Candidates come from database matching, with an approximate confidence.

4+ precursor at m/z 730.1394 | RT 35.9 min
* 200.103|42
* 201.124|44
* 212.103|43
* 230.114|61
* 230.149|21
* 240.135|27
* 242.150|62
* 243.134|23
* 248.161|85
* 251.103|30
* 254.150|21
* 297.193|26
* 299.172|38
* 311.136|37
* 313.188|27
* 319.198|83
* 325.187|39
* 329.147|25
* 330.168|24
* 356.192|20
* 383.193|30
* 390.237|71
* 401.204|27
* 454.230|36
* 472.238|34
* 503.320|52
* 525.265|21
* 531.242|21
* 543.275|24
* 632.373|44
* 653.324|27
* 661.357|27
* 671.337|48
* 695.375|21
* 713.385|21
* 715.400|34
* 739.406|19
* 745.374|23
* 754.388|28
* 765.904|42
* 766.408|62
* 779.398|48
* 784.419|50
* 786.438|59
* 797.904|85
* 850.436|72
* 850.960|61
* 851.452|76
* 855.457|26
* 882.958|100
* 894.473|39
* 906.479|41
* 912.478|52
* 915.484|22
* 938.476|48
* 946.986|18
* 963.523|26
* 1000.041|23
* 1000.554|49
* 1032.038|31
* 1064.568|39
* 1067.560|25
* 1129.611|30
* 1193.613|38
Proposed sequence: AASLEAQLAGLQGISGEKETLAM[Oxidation]ELAATK (prob. 99%)
Precursor mass error: +5.9 ppm | Bonds covered: 21 of 28 | Source protein: Putative Outer membrane protein, OmpA/MotB family (NITMOv2_0198, A0A0K2G6R5) | Species: Nitrospira moscoviensis | Measured neutral mass: 2916.528 Da
Interpreted peaks:
mz,ion
200.103,internal AQ
201.124,internal SL
212.103,b(3)-H2O
230.114,b(3)
230.149,y(2)-H2O
242.150,internal QL
243.134,internal LE
248.161,y(2)
299.172,internal GLQ
311.136,internal EAQ-H2O
313.188,internal AQL
319.198,y(3)
325.187,b(4)-H2O
329.147,internal EAQ
330.168,internal SLE
356.192,internal GLQG
390.237,y(4)
401.204,internal ASLE
454.230,b(5)-H2O
472.238,b(5)
503.320,y(5)
525.265,b(6)-H2O
543.275,b(6)
653.324,b(7)-H2O
661.357,y(12) 2+
671.337,b(7)
715.400,y(7)-CH4SO
754.388,y(14) 2+
765.904,y(15)-CH4SO 2+
766.408,b(8)-H2O
779.398,y(7)
784.419,b(8)
786.438,y(8)-CH4SO
797.904,y(15) 2+
850.436,y(8)
850.960,y(17)-CH4SO 2+
855.457,b(9)
882.958,y(17) 2+
894.473,b(10)-H2O
912.478,b(10)
938.476,y(18)-NH3 2+
946.986,y(18) 2+
963.523,y(9)
1000.041,y(20)-CH4SO 2+
1032.038,y(20) 2+
1064.568,y(10)
1067.560,y(21) 2+
1129.611,y(11)-CH4SO
1193.613,y(11)

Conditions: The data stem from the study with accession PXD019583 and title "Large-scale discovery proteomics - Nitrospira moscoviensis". Taxon: Nitrospira moscoviensis. Conditions of this sample: strain: M-1; genome: NZ_CP011801.1; material: cells; medium: NOB mineral salts medium with nitrite; setting: membrane bioreactor, steady state; extract: membrane protein fraction (DDM solubilised). Cleaved with trypsin. The instrument used was Q Exactive.